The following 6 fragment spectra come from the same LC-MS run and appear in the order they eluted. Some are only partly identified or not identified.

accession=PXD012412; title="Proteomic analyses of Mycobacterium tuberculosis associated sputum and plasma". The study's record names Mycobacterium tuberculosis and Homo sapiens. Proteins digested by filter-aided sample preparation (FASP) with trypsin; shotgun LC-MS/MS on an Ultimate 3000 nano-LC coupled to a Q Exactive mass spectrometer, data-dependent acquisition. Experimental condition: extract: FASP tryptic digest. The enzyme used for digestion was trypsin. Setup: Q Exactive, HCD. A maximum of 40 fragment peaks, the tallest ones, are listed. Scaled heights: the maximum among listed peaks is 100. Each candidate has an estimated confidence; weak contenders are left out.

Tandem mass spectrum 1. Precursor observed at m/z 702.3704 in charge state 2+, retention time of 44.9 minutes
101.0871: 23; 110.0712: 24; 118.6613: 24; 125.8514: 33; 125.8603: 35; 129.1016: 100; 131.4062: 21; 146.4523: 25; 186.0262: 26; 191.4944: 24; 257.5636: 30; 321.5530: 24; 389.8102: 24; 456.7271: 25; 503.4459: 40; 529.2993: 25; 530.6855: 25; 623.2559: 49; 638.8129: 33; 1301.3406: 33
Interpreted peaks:
- 129.1016: y1-H2O
- 529.2993: y5
Candidate peptides:
1. KQKVEMELPGDK as its M+2 isotope: 55%
Neutral mass: 1402.726 Da (M+2 peak)

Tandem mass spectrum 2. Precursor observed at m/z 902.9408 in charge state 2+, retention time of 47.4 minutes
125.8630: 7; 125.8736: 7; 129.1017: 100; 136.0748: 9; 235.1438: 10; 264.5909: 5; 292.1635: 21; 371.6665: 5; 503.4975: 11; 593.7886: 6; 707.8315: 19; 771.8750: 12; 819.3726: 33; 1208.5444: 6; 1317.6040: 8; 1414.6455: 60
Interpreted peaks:
- 136.0748: imm Y
- 235.1438: a2
- 292.1635: int YK
- 707.8315: y13^2
- 771.8750: y14^2
- 819.3726: y7
- 1317.6040: y12
- 1414.6455: y13
Candidate peptides:
1. VYKPCGPIQPATC[Propionamide]NSR: 35%
Neutral mass: 1803.867 Da

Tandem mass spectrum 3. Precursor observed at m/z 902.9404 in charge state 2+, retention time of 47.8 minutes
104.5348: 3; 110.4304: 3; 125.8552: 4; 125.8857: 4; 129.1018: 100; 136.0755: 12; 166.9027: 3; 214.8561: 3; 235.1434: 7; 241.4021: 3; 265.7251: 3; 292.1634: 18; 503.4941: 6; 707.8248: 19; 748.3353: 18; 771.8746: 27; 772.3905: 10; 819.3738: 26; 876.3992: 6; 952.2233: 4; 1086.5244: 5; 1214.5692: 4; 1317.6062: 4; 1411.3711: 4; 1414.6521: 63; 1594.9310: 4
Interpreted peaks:
- 136.0755: imm Y
- 235.1434: a2
- 292.1634: int YK
- 707.8248: y13^2
- 748.3353: y7
- 771.8746: y14^2
- 876.3992: y8
- 1086.5244: y10
- 1317.6062: y12
- 1414.6521: y13
Candidate peptides:
1. VYKPC[Propionamide]GPIQPATCNSR: 35%
Neutral mass: 1803.866 Da

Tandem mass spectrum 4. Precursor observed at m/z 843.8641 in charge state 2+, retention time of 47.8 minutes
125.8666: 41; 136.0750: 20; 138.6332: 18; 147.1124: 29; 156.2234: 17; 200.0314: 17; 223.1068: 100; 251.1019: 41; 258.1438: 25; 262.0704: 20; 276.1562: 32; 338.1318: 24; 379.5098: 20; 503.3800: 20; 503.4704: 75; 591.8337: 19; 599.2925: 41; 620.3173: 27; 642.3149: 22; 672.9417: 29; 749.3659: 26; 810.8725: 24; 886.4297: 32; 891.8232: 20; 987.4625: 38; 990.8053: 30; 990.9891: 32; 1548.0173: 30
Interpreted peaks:
- 136.0750: imm Y
- 147.1124: y1
- 223.1068: a2
- 251.1019: b2
- 258.1438: y2-H2O
- 276.1562: y2
- 338.1318: b3
- 620.3173: y6
- 749.3659: y7
- 886.4297: y8
Candidate peptides:
1. SYSCQVMHEGSTVEK as its M+2 isotope: 95%
Calculated monoisotopic mass: 1683.7233 Da
Species: Homo sapiens
Neutral mass: 1685.714 Da (M+2 peak)

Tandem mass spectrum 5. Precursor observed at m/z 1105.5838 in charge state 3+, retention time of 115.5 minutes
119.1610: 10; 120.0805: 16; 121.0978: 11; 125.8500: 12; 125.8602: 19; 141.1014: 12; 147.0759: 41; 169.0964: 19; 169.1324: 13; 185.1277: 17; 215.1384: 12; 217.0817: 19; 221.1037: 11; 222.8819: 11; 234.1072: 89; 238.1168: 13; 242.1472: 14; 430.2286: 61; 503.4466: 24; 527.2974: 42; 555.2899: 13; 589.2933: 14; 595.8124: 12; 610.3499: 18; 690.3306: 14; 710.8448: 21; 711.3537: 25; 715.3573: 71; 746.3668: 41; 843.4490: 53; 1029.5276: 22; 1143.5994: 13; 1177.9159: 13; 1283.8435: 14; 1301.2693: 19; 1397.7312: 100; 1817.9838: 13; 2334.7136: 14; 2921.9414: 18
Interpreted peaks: no ion series assigned
Candidate peptides: unassigned
Neutral mass: 3313.730 Da

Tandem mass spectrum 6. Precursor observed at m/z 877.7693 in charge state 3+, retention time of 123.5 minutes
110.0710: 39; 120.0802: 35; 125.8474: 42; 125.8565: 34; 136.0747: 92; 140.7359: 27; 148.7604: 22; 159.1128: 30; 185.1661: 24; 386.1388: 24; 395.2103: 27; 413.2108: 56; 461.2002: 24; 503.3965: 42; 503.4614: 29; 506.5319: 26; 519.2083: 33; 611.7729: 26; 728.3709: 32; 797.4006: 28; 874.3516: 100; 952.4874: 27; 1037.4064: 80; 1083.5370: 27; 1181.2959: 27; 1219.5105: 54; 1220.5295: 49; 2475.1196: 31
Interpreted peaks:
- 110.0710: imm H
- 136.0747: imm Y
- 413.2108: y3
- 519.2083: b8^2
- 728.3709: y6
- 874.3516: b7
- 952.4874: y8-NH3
- 1037.4064: b8
- 1219.5105: b10-H2O
Candidate peptides:
1. RMPC[Propionamide]AEDYLSVVLNQLCVLHEK: 35%
Neutral mass: 2630.286 Da